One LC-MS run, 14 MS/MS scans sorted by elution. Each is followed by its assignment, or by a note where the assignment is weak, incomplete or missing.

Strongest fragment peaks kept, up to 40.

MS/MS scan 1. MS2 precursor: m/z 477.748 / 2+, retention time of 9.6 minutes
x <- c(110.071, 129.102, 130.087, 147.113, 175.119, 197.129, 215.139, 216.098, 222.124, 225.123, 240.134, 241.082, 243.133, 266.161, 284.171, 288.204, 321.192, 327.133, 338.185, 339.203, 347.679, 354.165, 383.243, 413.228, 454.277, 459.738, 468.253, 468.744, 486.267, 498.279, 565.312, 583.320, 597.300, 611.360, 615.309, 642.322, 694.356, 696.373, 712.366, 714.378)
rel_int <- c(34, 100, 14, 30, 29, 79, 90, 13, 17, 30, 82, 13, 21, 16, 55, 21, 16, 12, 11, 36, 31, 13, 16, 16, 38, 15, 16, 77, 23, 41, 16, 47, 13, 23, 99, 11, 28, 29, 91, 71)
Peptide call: ELEEAVHK (99%)
Elemental formula: C41H67N11O15
Theoretical neutral mass: 953.4818 Da
Bond coverage: 7 of 7
Assignments: 110.071 -> immonium H | 129.102 -> y1-18 | 130.087 -> y1-17 | 147.113 -> y1 | 215.139 -> a2 | 225.123 -> b2-18 | 243.133 -> b2 | 266.161 -> y2-18 | 284.171 -> y2 | 347.679 -> y6-18^2+ | 354.165 -> b3-18 | 383.243 -> y3 | 413.228 -> y7^2+ | 454.277 -> y4 | 468.744 -> parent-18^2+ | 565.312 -> y5-18 | 583.320 -> y5 | 694.356 -> y6-18 | 712.366 -> y6

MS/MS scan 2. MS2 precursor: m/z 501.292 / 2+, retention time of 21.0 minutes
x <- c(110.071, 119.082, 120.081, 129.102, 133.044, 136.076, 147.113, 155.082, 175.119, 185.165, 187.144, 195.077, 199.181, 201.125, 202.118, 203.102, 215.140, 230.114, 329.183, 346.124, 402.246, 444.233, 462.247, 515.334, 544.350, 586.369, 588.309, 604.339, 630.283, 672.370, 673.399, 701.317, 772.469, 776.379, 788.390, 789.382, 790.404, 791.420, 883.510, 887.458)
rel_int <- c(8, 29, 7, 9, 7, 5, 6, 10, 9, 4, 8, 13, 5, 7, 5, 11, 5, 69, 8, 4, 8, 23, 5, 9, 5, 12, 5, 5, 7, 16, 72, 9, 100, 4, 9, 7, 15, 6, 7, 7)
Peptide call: TQVSAIVQR (99%)
Elemental formula: C42H76N14O14
Theoretical neutral mass: 1000.5665 Da
Bond coverage: 6 of 8
Assignments: 175.119 -> y1 | 202.118 -> a2 | 230.114 -> b2 | 329.183 -> b3 | 402.246 -> y3 | 515.334 -> y4 | 586.369 -> y5 | 673.399 -> y6 | 772.469 -> y7

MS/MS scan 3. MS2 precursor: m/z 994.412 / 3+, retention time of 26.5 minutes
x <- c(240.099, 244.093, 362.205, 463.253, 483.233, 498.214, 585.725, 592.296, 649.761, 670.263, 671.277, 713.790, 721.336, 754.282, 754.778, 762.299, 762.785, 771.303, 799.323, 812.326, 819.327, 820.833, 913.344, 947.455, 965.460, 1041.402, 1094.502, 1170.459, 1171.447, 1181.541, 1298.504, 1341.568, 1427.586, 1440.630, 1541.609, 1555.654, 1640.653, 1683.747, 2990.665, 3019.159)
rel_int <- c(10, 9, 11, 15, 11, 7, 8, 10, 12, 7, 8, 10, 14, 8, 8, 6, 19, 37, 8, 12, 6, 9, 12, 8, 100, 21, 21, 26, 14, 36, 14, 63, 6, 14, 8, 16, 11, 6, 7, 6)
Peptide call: TC(cam)HVGDENQEQQDVC(cam)SEPFEETSQK (99%)
Elemental formula: C119H181N35O51S2
Theoretical neutral mass: 2980.2087 Da
Bond coverage: 16 of 24
Assignments: 244.093 -> internal EN | 362.205 -> y3 | 463.253 -> y4 | 483.233 -> y8^2+ | 498.214 -> b4 | 585.725 -> b10^2+ | 592.296 -> y5 | 649.761 -> b11^2+ | 670.263 -> b6 | 671.277 -> y11^2+ | 713.790 -> b12^2+ | 721.336 -> y6 | 762.299 -> b13-18^2+ | 762.785 -> b13-17^2+ | 771.303 -> b13^2+ | 812.326 -> b14-17^2+ | 820.833 -> b14^2+ | 913.344 -> b8 | 947.455 -> y8-18 | 965.460 -> y8 | 1041.402 -> b9 | 1094.502 -> y9 | 1170.459 -> b10 | 1181.541 -> y10 | 1298.504 -> b11 | 1341.568 -> y11 | 1440.630 -> y12 | 1541.609 -> b13 | 1555.654 -> y13 | 1640.653 -> b14 | 1683.747 -> y14

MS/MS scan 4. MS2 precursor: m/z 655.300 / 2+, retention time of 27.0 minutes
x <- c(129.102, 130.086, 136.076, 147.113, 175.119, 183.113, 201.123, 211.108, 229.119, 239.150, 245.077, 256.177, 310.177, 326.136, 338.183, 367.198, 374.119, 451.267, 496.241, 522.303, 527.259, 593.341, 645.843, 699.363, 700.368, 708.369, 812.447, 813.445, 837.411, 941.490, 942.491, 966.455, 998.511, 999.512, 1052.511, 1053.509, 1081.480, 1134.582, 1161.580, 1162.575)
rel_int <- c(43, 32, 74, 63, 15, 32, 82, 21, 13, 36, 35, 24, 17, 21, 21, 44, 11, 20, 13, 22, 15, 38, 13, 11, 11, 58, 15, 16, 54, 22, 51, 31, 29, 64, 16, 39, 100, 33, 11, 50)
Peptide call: EVDEEDAALYR (99%)
Elemental formula: C55H84N14O23
Theoretical neutral mass: 1308.5834 Da
Bond coverage: 9 of 10
Assignments: 136.076 -> immonium Y | 175.119 -> y1 | 201.123 -> a2 | 211.108 -> b2-18 | 229.119 -> b2 | 245.077 -> internal DE | 326.136 -> b3-18 | 338.183 -> y2 | 374.119 -> internal DEE | 451.267 -> y3 | 522.303 -> y4 | 593.341 -> y5 | 708.369 -> y6 | 837.411 -> y7 | 966.455 -> y8 | 1081.480 -> y9

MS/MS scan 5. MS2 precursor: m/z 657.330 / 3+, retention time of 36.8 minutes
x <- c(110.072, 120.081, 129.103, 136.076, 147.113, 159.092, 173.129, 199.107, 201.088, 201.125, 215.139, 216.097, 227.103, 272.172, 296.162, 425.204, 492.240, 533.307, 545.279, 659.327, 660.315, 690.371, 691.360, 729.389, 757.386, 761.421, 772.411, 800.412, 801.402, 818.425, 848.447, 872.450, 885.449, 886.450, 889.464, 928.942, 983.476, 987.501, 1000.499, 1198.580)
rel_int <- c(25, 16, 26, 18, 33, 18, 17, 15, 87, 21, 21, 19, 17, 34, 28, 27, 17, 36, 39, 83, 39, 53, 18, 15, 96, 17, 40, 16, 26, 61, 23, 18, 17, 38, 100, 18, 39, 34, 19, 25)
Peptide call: LSSRPSEPETNLNSWPR (99%)
Elemental formula: C84H132N26O29
Theoretical neutral mass: 1968.9654 Da
Bond coverage: 9 of 16
Assignments: 159.092 -> immonium W | 173.129 -> a2 | 199.107 -> internal EP-28 | 201.125 -> b2 | 216.097 -> internal TN | 227.103 -> internal EP | 272.172 -> y2 | 492.240 -> b9^2+ | 545.279 -> y4 | 659.327 -> y5 | 729.389 -> a7 | 757.386 -> b7 | 772.411 -> y6 | 885.449 -> y15^2+ | 886.450 -> y7 | 928.942 -> y16^2+ | 983.476 -> b9 | 987.501 -> y8 | 1198.580 -> b11

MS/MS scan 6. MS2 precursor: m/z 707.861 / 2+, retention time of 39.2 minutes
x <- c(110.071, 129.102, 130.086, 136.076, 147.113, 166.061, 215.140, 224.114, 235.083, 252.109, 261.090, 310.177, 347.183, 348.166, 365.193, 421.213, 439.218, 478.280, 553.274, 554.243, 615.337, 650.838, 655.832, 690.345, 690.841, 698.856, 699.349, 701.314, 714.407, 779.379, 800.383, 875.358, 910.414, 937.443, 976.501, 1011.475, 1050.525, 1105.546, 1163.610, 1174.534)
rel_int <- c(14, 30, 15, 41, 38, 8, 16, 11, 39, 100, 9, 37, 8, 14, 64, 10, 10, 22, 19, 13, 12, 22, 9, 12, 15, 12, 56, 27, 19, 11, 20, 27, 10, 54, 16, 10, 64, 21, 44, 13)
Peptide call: NHLLHVFDEYK (99%)
Elemental formula: C66H95N17O18
Theoretical neutral mass: 1413.7041 Da
Bond coverage: 10 of 10
Assignments: 110.071 -> immonium H | 129.102 -> y1-18 | 130.086 -> y1-17 | 136.076 -> immonium Y | 147.113 -> y1 | 224.114 -> a2 | 235.083 -> b2-17 | 252.109 -> b2 | 310.177 -> y2 | 347.183 -> b3-18 | 348.166 -> b3-17 | 365.193 -> b3 | 439.218 -> y3 | 478.280 -> b4 | 553.274 -> b9^2+ | 554.243 -> y4 | 615.337 -> b5 | 650.838 -> y10^2+ | 698.856 -> parent-18^2+ | 699.349 -> parent-17^2+ | 701.314 -> y5 | 714.407 -> b6 | 800.383 -> y6 | 937.443 -> y7 | 976.501 -> b8 | 1050.525 -> y8 | 1105.546 -> b9 | 1163.610 -> y9

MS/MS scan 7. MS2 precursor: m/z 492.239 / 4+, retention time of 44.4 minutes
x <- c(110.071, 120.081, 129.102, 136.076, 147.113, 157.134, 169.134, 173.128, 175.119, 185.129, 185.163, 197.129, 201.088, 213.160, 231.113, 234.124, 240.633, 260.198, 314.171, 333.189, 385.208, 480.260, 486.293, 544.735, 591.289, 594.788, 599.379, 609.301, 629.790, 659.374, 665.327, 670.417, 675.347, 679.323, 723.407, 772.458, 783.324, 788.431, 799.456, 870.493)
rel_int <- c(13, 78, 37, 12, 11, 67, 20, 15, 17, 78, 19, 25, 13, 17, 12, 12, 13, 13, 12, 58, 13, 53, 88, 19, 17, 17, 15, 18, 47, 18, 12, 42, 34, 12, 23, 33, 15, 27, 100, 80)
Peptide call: KFMADC(cam)PHTIGVEFGTR (90%)
Elemental formula: C86H132N24O25S2
Theoretical neutral mass: 1964.9237 Da
Bond coverage: 6 of 16
Assignments: 110.071 -> immonium H | 120.081 -> immonium F | 175.119 -> y1 | 231.113 -> b4-17^2+ | 240.633 -> y4^2+ | 333.189 -> y3 | 480.260 -> y4 | 544.735 -> b9^2+ | 591.289 -> y5-18 | 609.301 -> y5 | 629.790 -> b11^2+ | 679.323 -> b12^2+

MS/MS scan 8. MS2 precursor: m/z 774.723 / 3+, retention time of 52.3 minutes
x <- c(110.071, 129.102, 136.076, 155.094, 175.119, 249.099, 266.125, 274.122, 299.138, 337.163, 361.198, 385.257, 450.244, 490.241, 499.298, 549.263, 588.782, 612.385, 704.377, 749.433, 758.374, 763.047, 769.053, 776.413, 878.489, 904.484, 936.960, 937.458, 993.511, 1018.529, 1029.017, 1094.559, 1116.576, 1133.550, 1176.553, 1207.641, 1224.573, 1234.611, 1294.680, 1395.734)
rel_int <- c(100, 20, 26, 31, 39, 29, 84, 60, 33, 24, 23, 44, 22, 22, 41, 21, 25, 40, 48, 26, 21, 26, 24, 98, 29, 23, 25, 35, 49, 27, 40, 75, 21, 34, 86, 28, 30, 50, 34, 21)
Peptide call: HQAIFDNTTSLTDEHLNPIR (99%)
Elemental formula: C100H156N30O34
Theoretical neutral mass: 2321.1400 Da
Bond coverage: 14 of 19
Assignments: 110.071 -> immonium H | 175.119 -> y1 | 249.099 -> b2-17 | 266.125 -> b2 | 337.163 -> b3 | 385.257 -> y3 | 450.244 -> b4 | 499.298 -> y4 | 549.263 -> b10-18^2+ | 612.385 -> y5 | 749.433 -> y6 | 769.053 -> parent-17^3+ | 878.489 -> y7 | 936.960 -> y16^2+ | 937.458 -> y16^2+ 13C | 993.511 -> y8 | 1029.017 -> y18^2+ | 1094.559 -> y9 | 1207.641 -> y10 | 1294.680 -> y11 | 1395.734 -> y12

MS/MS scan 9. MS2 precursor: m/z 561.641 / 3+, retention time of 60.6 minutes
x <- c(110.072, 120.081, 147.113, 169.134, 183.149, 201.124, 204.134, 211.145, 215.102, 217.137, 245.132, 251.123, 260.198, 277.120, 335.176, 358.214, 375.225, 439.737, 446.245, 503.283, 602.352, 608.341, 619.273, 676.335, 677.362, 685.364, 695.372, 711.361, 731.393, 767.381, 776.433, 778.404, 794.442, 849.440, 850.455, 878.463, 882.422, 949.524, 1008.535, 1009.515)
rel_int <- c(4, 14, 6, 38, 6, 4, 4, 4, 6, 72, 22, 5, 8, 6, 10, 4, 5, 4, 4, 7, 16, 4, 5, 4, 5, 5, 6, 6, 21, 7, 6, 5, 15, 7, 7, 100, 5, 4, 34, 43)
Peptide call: LSITLVGSHVLGSEDR (60%)
Assignments: 110.072 -> immonium H | 201.124 -> b2 | 676.335 -> y6 | 685.364 -> y13^2+
Further peaks fit a co-eluting peptide: IMFEVQDLK (2+, m/z 561.80): 147.113 -> y1 | 245.132 -> b2 | 260.198 -> y2 | 375.225 -> y3 | 503.283 -> y4 | 602.352 -> y5 | 731.393 -> y6 | 878.463 -> y7

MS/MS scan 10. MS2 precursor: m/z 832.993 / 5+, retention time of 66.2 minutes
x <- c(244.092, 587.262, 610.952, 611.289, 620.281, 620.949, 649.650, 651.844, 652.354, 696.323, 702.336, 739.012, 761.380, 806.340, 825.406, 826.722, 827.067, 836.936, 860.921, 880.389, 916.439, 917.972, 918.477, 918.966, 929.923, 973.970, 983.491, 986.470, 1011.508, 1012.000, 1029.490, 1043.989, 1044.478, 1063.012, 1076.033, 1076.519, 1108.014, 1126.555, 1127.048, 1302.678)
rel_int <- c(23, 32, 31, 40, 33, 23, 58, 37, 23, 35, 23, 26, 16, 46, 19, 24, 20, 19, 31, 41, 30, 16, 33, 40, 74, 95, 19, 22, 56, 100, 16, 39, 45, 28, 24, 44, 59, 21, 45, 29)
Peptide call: STVHDQEHIM(ox)EHLEGVIDQPEAEMSPQELQLHYFK (90%)
Elemental formula: C181H274N48O61S2
Theoretical neutral mass: 4159.9255 Da
Bond coverage: 9 of 34
Assignments: 244.092 -> internal DQ | 587.262 -> b15^3+ | 620.281 -> b16^3+ | 649.650 -> y16^3+ | 651.844 -> y10^2+ | 696.323 -> b18^3+ | 739.012 -> b19^3+ | 825.406 -> y13^2+ | 860.921 -> y14^2+ | 880.389 -> b15^2+ | 916.439 -> y15-18^2+ | 929.923 -> b16^2+ | 973.970 -> y16^2+ | 986.470 -> b17^2+ | 1043.989 -> b18^2+ | 1076.519 -> y27^3+ | 1108.014 -> b19^2+ | 1302.678 -> y10

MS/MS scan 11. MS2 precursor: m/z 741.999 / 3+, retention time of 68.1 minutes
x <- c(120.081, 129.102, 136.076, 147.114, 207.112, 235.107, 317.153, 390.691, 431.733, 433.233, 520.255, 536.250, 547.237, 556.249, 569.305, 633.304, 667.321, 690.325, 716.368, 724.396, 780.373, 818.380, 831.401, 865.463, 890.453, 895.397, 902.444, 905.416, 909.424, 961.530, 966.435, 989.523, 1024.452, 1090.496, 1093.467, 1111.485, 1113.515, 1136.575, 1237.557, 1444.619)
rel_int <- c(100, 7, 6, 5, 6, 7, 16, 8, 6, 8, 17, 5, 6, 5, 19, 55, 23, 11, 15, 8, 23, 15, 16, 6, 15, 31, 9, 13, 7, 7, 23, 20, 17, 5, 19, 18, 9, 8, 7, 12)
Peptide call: RDFTFNQDSFADFPDM(ox)VR (99%)
Elemental formula: C98H138N26O32S
Theoretical neutral mass: 2222.9691 Da
Bond coverage: 10 of 17
Assignments: 120.081 -> immonium F | 207.112 -> internal SF-28 | 235.107 -> internal SF | 317.153 -> y5^2+ | 390.691 -> y6^2+ | 520.255 -> b4 | 536.250 -> y4 | 547.237 -> b9-18^2+ | 556.249 -> b9^2+ | 569.305 -> y5-64 | 633.304 -> y5 | 667.321 -> b5 | 780.373 -> y6 | 831.401 -> y7-64 | 895.397 -> y7 | 902.444 -> y8-64 | 909.424 -> b7 | 966.435 -> y8 | 1024.452 -> b8 | 1093.467 -> b9-18 | 1111.485 -> b9 | 1113.515 -> y9 | 1444.619 -> b12

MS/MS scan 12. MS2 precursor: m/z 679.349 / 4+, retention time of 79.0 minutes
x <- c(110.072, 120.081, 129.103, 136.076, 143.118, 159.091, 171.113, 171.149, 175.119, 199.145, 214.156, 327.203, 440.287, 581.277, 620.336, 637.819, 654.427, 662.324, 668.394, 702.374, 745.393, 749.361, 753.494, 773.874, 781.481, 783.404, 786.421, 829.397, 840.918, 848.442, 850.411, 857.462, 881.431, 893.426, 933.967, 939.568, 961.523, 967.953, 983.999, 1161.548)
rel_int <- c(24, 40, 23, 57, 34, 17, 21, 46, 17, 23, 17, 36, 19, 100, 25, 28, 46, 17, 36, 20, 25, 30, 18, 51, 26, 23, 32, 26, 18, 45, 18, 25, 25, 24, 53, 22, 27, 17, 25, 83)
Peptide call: VVQIVEIMQQGSQLPC(cam)FHGSSTIR (90%)
Elemental formula: C117H192N34O36S2
Theoretical neutral mass: 2713.3680 Da
Bond coverage: 10 of 23
Assignments: 110.072 -> immonium H | 120.081 -> immonium F | 171.149 -> a2 | 175.119 -> y1 | 199.145 -> b2 | 327.203 -> b3 | 440.287 -> b4 | 581.277 -> y10^2+ | 620.336 -> y6 | 637.819 -> y11^2+ | 668.394 -> b6 | 773.874 -> y14^2+ | 781.481 -> b7 | 829.397 -> y15-17^2+ | 893.426 -> y16-17^2+ | 1161.548 -> y10

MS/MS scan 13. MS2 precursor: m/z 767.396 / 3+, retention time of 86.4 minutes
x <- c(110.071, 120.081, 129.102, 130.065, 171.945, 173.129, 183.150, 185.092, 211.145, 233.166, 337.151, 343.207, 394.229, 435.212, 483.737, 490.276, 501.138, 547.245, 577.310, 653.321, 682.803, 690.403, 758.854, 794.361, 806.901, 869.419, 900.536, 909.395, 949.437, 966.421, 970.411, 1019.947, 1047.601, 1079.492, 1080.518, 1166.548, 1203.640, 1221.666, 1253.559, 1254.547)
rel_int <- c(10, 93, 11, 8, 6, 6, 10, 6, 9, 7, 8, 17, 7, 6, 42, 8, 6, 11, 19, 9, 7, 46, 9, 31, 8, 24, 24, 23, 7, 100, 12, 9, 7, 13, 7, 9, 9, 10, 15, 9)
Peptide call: KYWLVPIFSSLGDGC(cam)SFPAR (90%)
Elemental formula: C108H158N26O28S
Theoretical neutral mass: 2299.1460 Da
Bond coverage: 11 of 19
Assignments: 120.081 -> immonium F | 183.150 -> internal PI-28 | 211.145 -> internal PI | 343.207 -> y3 | 394.229 -> b6^2+ | 490.276 -> y4 | 577.310 -> y5 | 690.403 -> b5 | 794.361 -> y7 | 900.536 -> b7 | 909.395 -> y8 | 966.421 -> y9 | 1047.601 -> b8 | 1079.492 -> y10 | 1203.640 -> b10-18 | 1221.666 -> b10 | 1253.559 -> y12

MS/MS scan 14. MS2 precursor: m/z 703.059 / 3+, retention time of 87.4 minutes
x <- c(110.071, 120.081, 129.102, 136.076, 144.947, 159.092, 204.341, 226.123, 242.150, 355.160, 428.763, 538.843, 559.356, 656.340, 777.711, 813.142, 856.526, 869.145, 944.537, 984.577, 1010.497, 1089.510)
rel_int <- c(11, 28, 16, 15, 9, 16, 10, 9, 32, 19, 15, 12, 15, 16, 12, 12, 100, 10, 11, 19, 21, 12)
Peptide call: LQWDLPEQIQPSISLALR (90%)
Elemental formula: C96H155N25O28
Theoretical neutral mass: 2106.1473 Da
Bond coverage: 6 of 17
Assignments: 159.092 -> immonium W | 242.150 -> b2 | 355.160 -> internal PEQ | 428.763 -> y8^2+ | 559.356 -> y5 | 656.340 -> b5 | 856.526 -> y8 | 984.577 -> y9 | 1010.497 -> b8

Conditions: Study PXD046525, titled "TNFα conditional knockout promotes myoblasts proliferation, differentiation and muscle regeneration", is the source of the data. The sample material stems from Mus musculus. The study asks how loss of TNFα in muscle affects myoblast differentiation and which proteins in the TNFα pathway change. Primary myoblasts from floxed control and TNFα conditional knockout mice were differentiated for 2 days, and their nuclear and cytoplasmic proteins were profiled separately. Sample conditions: material: primary myoblasts; genotype: floxed control (Tnf flox); time: 2 days differentiation; extract: cytoplasmic protein fraction. Proteins were subjected to digestion with trypsin. Precursors were fragmented using HCD; instrument: Orbitrap Exploris 480.